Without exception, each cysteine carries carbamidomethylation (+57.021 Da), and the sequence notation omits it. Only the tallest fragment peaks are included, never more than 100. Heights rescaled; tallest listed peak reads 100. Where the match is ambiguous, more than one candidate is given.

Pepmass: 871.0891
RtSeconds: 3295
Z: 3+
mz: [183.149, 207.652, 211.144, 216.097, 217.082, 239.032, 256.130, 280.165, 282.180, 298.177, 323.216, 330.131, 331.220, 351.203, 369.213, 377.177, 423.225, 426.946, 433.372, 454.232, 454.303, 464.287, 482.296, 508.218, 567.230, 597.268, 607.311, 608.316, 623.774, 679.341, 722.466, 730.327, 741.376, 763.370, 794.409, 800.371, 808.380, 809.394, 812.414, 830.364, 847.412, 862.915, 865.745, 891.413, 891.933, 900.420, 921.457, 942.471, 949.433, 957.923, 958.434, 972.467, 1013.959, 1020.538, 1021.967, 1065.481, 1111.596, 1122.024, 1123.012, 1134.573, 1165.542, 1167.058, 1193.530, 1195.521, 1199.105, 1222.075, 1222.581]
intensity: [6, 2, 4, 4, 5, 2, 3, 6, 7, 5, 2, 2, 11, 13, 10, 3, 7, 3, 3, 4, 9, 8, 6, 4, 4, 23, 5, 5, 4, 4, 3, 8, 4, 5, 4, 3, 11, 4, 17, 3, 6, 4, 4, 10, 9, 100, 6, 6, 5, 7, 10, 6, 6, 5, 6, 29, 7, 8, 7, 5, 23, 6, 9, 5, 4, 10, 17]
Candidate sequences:
1. APISLSQDPSPPLN[+0.9840]GSTTSCGPDRR [highly likely, 90%]
Mods: deamidation on N14; Molecular formula: C107H175N33O41S; Backbone bonds with an ion: 10 of 24; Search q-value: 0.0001; From protein: Microtubule-associated protein 1A (Map1a, Q9QYR6); Location: 2039-2063; Residues whose order the peaks leave open: A1-P2, P9-S10, P11-N14, G15-D23
Ions assigned:
- internal PI-CO, 183.149
- internal PI, 211.144
- internal SQ, 216.097
- internal PIS-H2O, 280.165
- b3, 282.180
- internal PIS, 298.177
- y2, 331.220
- b4-H2O, 351.203
- b4, 369.213
- internal PPLN[+0.9840], 423.225
- a5, 454.303
- b5-H2O, 464.287
- b5, 482.296
- y11²⁺, 597.268
- internal PSPPLN[+0.9840], 607.311
- b8-H2O, 794.409
- y15²⁺, 808.380
- b8, 812.414
- y7-NH3, 830.364
- y17-H2O²⁺, 891.413
- y17²⁺, 900.420
- y18²⁺, 957.923
- y19²⁺, 1021.967
- y20²⁺, 1065.481
- y21²⁺, 1122.024
- y22²⁺, 1165.542
- y11, 1193.530
- y23²⁺, 1222.075
- y23²⁺ 13C, 1222.581

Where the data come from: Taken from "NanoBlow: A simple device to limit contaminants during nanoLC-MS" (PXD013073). The biological material was derived from Mus musculus. Conditions of this sample: material: brain tryptic digest; dose: 100 ng peptide injected. Proteins were subjected to digestion with trypsin. The instrument was Q Exactive, and the fragmentation method was HCD.